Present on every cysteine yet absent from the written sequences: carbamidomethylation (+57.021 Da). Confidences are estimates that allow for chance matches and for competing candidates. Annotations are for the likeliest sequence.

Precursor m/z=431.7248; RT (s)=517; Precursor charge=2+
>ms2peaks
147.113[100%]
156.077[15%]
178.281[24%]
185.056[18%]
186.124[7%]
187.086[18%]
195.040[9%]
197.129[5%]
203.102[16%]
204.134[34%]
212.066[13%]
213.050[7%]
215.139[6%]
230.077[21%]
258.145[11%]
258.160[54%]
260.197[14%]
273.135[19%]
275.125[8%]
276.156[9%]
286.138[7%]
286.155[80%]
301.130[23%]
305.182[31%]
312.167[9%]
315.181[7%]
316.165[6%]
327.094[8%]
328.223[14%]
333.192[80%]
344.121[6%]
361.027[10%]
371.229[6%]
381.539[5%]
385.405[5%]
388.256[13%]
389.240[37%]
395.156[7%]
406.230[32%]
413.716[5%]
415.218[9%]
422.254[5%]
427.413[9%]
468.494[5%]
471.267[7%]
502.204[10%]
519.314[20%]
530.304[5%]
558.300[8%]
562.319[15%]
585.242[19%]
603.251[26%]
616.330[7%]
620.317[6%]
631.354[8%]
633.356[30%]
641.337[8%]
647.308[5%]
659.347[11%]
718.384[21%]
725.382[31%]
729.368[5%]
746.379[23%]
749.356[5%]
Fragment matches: [(147.113, "y1 +K"), (260.197, "y2 +L"), (562.319, "y5 +SNT"), (725.382, "y6 +Y"), (301.130, "b2 +HY"), (502.204, "b4 +SN"), (603.251, "b5 +T"), (585.242, "b5-H2O"), (273.135, "a2")]
Putative peptide: HYSNTLK
Reliability: probable, 90%
Next best: none found
Modifications: none
Calculated monoisotopic mass: 861.4345 Da
Mass error: +0.7 ppm
Intensity explained: 24%
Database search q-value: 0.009
Measured neutral mass: 861.435 Da
Probable co-eluting peptide: DNNLTTGK (2+, m/z 431.72): y2 204.134, b2 230.077, y3 305.182, b3 344.121, y4 406.230, y5 519.314, y6 633.356

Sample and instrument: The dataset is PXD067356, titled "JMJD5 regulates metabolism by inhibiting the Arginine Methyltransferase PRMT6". The study covers Homo sapiens and Mus musculus. Sample details: genotype: JMJD5 wild type. Protease for the digest: trypsin. Fragmentation was carried out by HCD, with Orbitrap Fusion Lumos as the instrument.